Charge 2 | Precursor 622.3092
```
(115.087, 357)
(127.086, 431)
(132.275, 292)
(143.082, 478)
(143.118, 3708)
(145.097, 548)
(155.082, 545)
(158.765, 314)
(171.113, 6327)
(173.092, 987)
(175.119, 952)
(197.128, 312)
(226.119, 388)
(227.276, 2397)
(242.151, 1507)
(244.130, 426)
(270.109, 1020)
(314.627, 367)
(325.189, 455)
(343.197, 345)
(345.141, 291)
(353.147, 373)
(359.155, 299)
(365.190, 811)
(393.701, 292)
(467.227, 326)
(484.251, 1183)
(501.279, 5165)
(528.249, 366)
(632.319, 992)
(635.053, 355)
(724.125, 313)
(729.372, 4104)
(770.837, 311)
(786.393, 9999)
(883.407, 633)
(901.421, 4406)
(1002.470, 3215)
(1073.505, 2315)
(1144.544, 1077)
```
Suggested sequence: VAATDGPMPQTR, 0.99
PTMs: none
Monoisotopic mass: 1242.6027 Da
Precursor mass error: +0.9 ppm
Intensity explained: 91%
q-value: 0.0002
Observed mass: 1242.604 Da
Peptide ends: one end was not made by the enzyme
Residues whose order the peaks leave open: P9-T11
Fragment assignments: {"175.119": "y1+", "501.279": "y4+", "632.319": "y5+", "729.372": "y6+", "365.190": "y6++", "786.393": "y7+", "393.701": "y7++", "901.421": "y8+", "1002.470": "y9+", "1073.505": "y10+", "1144.544": "y11+", "171.113": "b2+", "242.151": "b3+", "343.197": "b4+", "484.251": "y4-NH3+", "883.407": "y8-H2O+", "528.249": "y10-H2O++", "325.189": "b4-H2O+", "143.118": "a2+", "115.087": "internal-AA-CO", "127.086": "internal-GP-CO", "143.082": "internal-AA", "145.097": "internal-AT-CO", "155.082": "internal-GP", "173.092": "internal-AT", "226.119": "internal-PQ", "244.130": "internal-AAT", "270.109": "internal-DGP", "345.141": "internal-ATDG", "359.155": "internal-AATD"}

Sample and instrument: enzyme=trypsin. The fragmentation method was HCD.